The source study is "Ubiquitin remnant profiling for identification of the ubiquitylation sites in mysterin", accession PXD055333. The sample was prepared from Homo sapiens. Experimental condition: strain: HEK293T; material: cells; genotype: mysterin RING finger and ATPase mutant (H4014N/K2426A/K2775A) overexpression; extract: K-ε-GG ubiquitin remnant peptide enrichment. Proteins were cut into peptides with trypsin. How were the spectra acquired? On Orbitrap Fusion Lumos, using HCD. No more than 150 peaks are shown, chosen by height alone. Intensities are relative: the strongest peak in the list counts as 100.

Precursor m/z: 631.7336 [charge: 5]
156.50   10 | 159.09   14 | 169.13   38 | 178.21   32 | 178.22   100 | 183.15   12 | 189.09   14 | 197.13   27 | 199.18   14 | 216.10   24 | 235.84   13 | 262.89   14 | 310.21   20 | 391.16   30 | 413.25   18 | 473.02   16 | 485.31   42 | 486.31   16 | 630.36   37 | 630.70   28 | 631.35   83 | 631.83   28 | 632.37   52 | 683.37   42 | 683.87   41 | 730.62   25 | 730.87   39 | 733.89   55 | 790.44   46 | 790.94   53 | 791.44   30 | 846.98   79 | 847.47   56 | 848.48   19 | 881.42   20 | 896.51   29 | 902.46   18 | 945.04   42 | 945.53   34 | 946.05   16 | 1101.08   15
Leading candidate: ESGYAGK[+114.0429]ISQMPVILTPLHFDRDPLQK - 90%
PTMs: a diglycine remnant of ubiquitin on K7; Chemical formula: C141H224N38O42S; Calculated mass: 3153.6281 Da; Precursor error: +1.1 ppm; Backbone bonds with an ion: 7 of 26; Protein: GMP synthase [glutamine-hydrolyzing] (GMPS, P49915)
Annotated peaks: 189.09 a2, 310.21 internal PVI, 413.25 internal GK[+114.0429]I, 485.31 y4, 683.37 y11^2, 683.87 y11^2 isotope, 733.89 y12^2, 790.44 y13^2, 790.94 y13^2 isotope, 791.44 y13^2 2nd isotope, 846.98 y14^2, 847.47 y14^2 isotope, 896.51 y15^2, 945.04 y16^2, 945.53 y16^2 isotope